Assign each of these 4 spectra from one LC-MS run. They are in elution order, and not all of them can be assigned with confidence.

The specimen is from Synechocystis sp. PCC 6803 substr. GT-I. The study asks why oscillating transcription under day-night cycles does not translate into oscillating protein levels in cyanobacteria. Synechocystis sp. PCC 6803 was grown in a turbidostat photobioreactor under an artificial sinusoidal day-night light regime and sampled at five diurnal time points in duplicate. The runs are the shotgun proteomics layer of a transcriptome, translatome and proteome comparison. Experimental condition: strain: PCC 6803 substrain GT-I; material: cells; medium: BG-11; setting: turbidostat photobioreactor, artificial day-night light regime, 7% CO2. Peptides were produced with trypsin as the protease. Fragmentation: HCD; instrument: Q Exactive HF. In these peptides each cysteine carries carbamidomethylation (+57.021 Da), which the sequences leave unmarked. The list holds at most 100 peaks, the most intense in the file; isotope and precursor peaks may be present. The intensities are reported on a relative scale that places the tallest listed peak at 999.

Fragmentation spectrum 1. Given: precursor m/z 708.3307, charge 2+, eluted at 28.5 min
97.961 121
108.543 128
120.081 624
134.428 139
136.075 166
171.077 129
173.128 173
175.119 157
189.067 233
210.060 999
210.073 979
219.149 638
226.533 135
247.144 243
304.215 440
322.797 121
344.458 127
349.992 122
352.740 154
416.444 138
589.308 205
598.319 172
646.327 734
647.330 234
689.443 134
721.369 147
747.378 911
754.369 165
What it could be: unknown
Precursor neutral mass: 1414.647 Da

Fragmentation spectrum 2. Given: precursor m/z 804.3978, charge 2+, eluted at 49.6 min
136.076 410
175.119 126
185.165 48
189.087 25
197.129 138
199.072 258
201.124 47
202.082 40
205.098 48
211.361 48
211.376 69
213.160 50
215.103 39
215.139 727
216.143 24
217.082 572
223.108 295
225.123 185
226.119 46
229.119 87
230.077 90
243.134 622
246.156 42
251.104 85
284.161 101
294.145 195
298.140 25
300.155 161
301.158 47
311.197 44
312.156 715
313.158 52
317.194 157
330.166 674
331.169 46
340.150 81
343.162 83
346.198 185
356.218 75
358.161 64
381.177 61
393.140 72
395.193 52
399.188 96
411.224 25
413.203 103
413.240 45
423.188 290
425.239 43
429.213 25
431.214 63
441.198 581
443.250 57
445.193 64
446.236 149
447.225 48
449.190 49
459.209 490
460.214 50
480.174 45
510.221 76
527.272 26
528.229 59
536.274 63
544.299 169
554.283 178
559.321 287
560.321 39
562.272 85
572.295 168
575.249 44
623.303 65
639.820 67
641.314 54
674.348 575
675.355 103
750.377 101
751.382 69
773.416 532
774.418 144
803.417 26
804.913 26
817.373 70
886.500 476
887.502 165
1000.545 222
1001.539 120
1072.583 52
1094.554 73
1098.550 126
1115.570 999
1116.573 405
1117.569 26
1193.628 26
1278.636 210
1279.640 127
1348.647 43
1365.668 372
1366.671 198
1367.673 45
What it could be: none found
Precursor neutral mass: 1606.781 Da
Several fragments fit a peptide of similar m/z: ELSYNNLVDLEAAR [z=2] - y1 175.119, b2 243.134, y2 246.156, y3 317.194, b3 330.166, y4 446.236, y5 559.321, y6 674.348, y7 773.416, y8 886.500, y9 1000.545

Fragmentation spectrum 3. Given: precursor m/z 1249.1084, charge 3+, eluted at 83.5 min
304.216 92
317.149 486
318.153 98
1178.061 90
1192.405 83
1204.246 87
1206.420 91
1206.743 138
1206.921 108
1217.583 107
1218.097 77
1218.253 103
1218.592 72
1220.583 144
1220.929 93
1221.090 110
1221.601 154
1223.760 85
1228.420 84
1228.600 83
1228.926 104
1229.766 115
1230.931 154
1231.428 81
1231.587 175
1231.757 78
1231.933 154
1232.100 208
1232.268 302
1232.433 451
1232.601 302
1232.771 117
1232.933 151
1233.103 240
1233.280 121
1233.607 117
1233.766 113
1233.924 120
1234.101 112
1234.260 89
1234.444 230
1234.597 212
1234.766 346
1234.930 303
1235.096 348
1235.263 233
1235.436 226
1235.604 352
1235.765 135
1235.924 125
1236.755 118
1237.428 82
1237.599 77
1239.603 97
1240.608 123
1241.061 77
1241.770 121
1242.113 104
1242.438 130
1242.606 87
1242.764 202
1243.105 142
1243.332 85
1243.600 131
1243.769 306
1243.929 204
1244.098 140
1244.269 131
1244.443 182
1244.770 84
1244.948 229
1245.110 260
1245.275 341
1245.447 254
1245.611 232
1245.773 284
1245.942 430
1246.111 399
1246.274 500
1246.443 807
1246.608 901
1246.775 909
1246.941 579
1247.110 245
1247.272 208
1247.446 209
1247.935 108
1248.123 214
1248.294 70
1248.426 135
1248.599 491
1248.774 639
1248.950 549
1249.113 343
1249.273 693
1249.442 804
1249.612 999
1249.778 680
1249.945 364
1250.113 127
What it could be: unknown
Precursor neutral mass: 3744.303 Da

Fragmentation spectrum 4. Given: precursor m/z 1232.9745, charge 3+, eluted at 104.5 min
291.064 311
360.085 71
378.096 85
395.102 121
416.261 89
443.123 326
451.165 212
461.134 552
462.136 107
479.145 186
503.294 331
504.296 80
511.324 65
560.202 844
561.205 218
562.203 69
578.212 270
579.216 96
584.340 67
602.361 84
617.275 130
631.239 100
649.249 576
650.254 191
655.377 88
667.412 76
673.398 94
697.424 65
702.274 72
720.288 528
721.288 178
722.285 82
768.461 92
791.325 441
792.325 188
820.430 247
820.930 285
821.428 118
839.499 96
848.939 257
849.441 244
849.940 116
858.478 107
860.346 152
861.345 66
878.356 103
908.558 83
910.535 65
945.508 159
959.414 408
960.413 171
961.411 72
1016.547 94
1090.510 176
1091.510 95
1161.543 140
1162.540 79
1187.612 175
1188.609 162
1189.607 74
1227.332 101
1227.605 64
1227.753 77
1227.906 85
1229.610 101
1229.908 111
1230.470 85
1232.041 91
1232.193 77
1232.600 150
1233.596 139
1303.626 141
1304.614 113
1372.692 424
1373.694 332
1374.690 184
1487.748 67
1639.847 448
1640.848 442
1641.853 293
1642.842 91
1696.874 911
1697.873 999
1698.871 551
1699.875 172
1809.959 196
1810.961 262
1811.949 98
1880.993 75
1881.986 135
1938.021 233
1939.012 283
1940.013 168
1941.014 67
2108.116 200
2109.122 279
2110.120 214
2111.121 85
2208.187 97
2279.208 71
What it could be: unidentified
Precursor neutral mass: 3695.902 Da